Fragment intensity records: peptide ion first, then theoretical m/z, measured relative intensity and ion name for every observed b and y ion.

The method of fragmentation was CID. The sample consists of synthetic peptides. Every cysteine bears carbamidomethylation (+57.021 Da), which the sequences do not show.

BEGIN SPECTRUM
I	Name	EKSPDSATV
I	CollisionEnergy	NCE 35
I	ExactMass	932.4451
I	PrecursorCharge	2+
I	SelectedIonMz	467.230
|m/z|Intensity|Ion|
|-----|-----|-----|
|219.13|65|y2|
|221.62|8|b4(2+)|
|258.14|3|b2|
|290.17|18|y3|
|345.18|6|b3|
|377.20|27|y4|
|408.69|66|b8(2+)|
|492.23|5|y5|
|557.26|3|b5|
|589.28|21|y6|
|644.29|2|b6|
|676.31|100|y7|
|715.33|15|b7|
|804.41|5|y8|
|816.37|26|b8|
END SPECTRUM

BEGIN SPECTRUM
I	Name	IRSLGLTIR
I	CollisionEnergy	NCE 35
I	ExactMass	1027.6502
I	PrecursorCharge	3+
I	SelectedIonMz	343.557
|m/z|Intensity|Ion|
|-----|-----|-----|
|175.12|6|y1|
|179.12|3|b3(2+)|
|195.13|30|y3(2+)|
|235.66|7|b4(2+)|
|251.67|15|y4(2+)|
|264.17|14|b5(2+)|
|270.19|5|b2|
|280.18|6|y5(2+)|
|288.20|26|y2|
|320.71|71|b6(2+)|
|357.22|18|b3|
|371.23|30|b7(2+)|
|389.25|100|y3|
|427.78|1|b8(2+)|
|458.29|4|y8(2+)|
|470.31|35|b4|
|502.33|14|y4|
|527.33|36|b5|
|559.36|10|y5|
|640.41|17|b6|
END SPECTRUM

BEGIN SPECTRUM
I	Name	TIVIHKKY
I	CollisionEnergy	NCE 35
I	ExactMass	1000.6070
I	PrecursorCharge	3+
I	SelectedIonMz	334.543
|m/z|Intensity|Ion|
|-----|-----|-----|
|215.14|9|b2|
|288.17|1|y4(2+)|
|344.71|2|y5(2+)|
|394.24|100|y6(2+)|
|410.77|1|b7(2+)|
|450.79|9|y7(2+)|
|575.33|2|y4|
END SPECTRUM

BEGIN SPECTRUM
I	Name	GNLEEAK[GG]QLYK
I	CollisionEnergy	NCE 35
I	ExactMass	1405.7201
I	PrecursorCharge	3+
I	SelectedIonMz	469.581
|m/z|Intensity|Ion|
|-----|-----|-----|
|147.11|2|y1|
|172.07|11|b2|
|276.16|2|y4(2+)|
|285.16|6|b3|
|310.18|10|y2|
|397.23|26|y5(2+)|
|414.20|3|b4|
|423.26|10|y3|
|428.71|3|b7(2+)|
|432.75|18|y6(2+)|
|492.74|2|b8(2+)|
|497.27|16|y7(2+)|
|543.24|2|b5|
|549.28|3|b9(2+)|
|551.32|17|y4|
|561.79|46|y8(2+)|
|614.28|2|b6|
|618.34|100|y9(2+)|
|630.81|4|b10(2+)|
END SPECTRUM

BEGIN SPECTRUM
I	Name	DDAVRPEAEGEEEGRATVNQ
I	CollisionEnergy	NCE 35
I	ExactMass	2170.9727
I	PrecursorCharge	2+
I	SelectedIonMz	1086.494
|m/z|Intensity|Ion|
|-----|-----|-----|
|557.27|3|b5|
|745.40|11|y7|
|783.36|6|b7|
|808.36|1|y15(2+)|
|820.86|4|b15(2+)|
|854.40|2|b8|
|856.38|2|b16(2+)|
|874.44|7|y8|
|886.41|2|y16(2+)|
|935.95|1|y17(2+)|
|956.44|4|b18(2+)|
|971.47|100|y18(2+)|
|983.44|10|b9|
|1003.48|5|y9|
|1013.46|17|b19(2+)|
|1028.98|64|y19(2+)|
|1169.51|5|b11|
|1189.54|11|y11|
|1298.55|5|b12|
|1389.62|8|y13|
|1427.59|7|b13|
|1615.72|8|y15|
END SPECTRUM

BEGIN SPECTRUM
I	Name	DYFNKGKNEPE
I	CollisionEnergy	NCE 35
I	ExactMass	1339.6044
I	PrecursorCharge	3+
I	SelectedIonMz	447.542
|m/z|Intensity|Ion|
|-----|-----|-----|
|279.10|37|b2|
|401.21|4|y7(2+)|
|426.17|10|b3|
|531.76|100|y9(2+)|
|540.21|14|b4|
|548.76|25|b9(2+)|
|597.28|10|b10(2+)|
|613.30|6|y10(2+)|
|673.32|4|y6|
END SPECTRUM

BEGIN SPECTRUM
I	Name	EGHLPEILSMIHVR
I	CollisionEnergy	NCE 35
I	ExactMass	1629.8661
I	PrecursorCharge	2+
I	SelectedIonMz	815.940
|m/z|Intensity|Ion|
|-----|-----|-----|
|324.13|11|b3|
|411.25|4|y3|
|437.21|14|b4|
|524.33|3|y4|
|534.27|1|b5|
|549.31|2|y9(2+)|
|597.84|2|y10(2+)|
|654.38|5|y11(2+)|
|655.37|3|y5|
|663.31|2|b6|
|679.35|1|b12(2+)|
|722.91|14|y12(2+)|
|728.88|4|b13(2+)|
|742.40|11|y6|
|751.42|16|y13(2+)|
|776.39|8|b7|
|855.49|8|y7|
|889.48|6|b8|
|968.57|5|y8|
|976.51|4|b9|
|1097.61|3|y9|
|1107.55|2|b10|
|1194.67|100|y10|
|1220.63|3|b11|
|1307.75|7|y11|
|1357.69|2|b12|
|1456.76|2|b13|
END SPECTRUM

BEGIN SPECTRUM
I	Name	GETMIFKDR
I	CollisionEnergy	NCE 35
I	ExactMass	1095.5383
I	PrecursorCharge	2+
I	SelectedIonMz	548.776
|m/z|Intensity|Ion|
|-----|-----|-----|
|175.12|21|y1|
|187.07|4|b2|
|288.12|20|b3|
|290.15|10|y2|
|339.70|7|y5(2+)|
|404.21|2|b7(2+)|
|405.22|21|y6(2+)|
|418.24|19|y3|
|419.16|15|b4|
|455.74|100|y7(2+)|
|461.72|2|b8(2+)|
|520.27|24|y8(2+)|
|532.24|16|b5|
|565.31|87|y4|
|678.39|59|y5|
|679.31|21|b6|
|807.41|2|b7|
|809.43|19|y6|
|910.48|13|y7|
|922.43|48|b8|
END SPECTRUM